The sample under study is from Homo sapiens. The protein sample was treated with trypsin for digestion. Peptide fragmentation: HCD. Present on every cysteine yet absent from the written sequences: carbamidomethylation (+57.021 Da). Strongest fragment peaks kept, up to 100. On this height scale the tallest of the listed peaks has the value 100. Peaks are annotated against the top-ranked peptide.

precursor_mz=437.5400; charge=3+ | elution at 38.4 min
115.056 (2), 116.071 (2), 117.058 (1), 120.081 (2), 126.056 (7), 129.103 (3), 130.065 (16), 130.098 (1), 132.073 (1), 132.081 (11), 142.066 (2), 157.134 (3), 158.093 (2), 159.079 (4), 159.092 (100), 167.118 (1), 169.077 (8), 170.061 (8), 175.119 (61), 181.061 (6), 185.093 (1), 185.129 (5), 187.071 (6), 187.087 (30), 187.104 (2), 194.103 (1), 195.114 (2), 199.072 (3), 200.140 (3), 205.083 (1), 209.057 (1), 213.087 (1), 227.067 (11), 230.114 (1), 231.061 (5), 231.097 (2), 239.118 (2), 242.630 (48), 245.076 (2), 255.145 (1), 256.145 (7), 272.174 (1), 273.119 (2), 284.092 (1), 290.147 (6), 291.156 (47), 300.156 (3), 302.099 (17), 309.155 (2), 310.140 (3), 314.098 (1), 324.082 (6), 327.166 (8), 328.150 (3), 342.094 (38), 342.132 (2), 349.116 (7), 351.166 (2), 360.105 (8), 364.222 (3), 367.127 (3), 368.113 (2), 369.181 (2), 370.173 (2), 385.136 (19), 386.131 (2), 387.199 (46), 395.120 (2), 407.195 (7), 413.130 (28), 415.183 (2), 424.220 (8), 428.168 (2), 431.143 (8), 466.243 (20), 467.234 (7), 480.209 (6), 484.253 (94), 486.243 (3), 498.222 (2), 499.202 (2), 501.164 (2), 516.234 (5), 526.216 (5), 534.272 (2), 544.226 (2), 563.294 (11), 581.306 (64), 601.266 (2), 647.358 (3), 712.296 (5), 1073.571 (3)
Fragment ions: internal AL-CO at 157.134, y1-NH3 at 158.093, internal DA-CO at 159.079, Imm-W at 159.092, internal PP-CO at 167.118, y1 at 175.119, internal PD-CO at 185.093, internal AL at 185.129, internal DA at 187.071, y3²⁺ at 194.103, internal PP at 195.114, internal PD at 213.087, b2-H2O at 227.067, internal DD at 231.061, y4²⁺ at 242.630, b2 at 245.076, y2-NH3 at 273.119, y2 at 290.147, y5²⁺ at 291.156, internal DAL at 300.156, internal DDA at 302.099, internal PPD at 310.140, b3-H2O at 342.094, b3 at 360.105, y3-NH3 at 370.173, y3 at 387.199, internal PPPD at 407.195, b4-H2O at 413.130, internal DDAL at 415.183, b4 at 431.143, y4-H2O at 466.243, y4 at 484.253, a5 at 516.234, b5-H2O at 526.216, b5 at 544.226, y5-H2O at 563.294, y5 at 581.306, b6-H2O at 712.296
Match: EDDALWPPPDR (confidence 99%)
Theoretical neutral mass: 1309.5939 Da
Mass error: +3.3 ppm
Share of listed intensity explained: 75%
Measured neutral mass: 1309.598 Da